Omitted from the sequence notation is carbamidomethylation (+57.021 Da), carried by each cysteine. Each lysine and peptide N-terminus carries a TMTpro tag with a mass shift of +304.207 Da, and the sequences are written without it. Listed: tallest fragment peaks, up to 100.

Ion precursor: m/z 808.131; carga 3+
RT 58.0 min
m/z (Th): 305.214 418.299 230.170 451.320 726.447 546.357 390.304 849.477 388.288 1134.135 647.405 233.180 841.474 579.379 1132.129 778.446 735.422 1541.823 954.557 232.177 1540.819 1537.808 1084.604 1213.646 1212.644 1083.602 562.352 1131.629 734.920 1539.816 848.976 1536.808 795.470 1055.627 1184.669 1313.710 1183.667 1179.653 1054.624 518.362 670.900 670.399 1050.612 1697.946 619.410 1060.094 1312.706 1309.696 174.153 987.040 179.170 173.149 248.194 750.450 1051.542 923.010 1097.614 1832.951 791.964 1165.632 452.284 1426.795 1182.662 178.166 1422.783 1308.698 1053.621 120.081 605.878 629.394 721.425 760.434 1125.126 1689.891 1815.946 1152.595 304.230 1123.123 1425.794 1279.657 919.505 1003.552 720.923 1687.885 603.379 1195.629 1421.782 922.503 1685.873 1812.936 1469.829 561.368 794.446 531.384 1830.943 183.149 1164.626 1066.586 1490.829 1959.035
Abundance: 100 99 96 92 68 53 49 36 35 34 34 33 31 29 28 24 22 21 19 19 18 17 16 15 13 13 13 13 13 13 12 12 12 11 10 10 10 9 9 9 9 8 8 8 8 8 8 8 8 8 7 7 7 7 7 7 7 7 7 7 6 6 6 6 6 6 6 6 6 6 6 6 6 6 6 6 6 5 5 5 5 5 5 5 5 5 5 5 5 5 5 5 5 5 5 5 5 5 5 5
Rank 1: LQTMKEELDFQK, high
Calculated mass: 2421.3759 Da | Cleavages seen: 11 of 11 | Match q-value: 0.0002 | Protein match: Prelamin-A/C (LMNA, P02545) | Neutral mass: 2421.371 Da | Order taken from the database: none
Ions assigned:
120.081 imm(F)
305.214 intact tag
390.304 a1
418.299 b1
451.320 y1
518.362 a2
546.357 b2
561.368 y2-H2O
562.352 y2-NH3
579.379 y2
605.878 b5++
619.410 a3
629.394 b3-H2O
647.405 b3
670.399 b6++
670.900 b6++ isotope
726.447 y3
734.920 b7++
735.422 b7++ isotope
750.450 a4
760.434 b4-H2O
778.446 b4
794.446 internal TMKE
841.474 y4
848.976 b9++
922.503 b10++
923.010 b10++ isotope
954.557 y5
1083.602 y6
1084.604 y6 isotope
1212.644 y7
1213.646 y7 isotope

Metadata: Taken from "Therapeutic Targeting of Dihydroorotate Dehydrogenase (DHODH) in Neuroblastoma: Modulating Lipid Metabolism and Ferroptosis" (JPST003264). Organism of origin: Homo sapiens. For digestion, trypsin was used. Instrument: Orbitrap Fusion Lumos, HCD.